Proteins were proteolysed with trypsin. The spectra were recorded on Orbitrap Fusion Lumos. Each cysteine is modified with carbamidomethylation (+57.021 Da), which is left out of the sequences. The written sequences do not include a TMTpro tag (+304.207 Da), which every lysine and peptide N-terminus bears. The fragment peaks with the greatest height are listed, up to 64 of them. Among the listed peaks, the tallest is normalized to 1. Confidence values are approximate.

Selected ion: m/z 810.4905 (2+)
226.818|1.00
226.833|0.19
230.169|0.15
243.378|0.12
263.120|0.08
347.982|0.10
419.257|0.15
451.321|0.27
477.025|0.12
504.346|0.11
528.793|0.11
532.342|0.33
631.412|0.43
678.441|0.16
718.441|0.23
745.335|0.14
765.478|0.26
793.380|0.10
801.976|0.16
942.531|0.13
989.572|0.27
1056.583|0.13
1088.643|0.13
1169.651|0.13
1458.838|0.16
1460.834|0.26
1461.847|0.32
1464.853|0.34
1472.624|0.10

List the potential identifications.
{"NLVSHSNIK": 0.99}

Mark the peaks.
419.257 (b1); 451.321 (y1); 504.346 (a2); 528.793 (b7^2+); 532.342 (b2); 631.412 (b3); 678.441 (y3); 718.441 (b4); 765.478 (y4); 801.976 (parent-NH3^2+); 942.531 (b6); 989.572 (y6); 1056.583 (b7); 1088.643 (y7); 1169.651 (b8)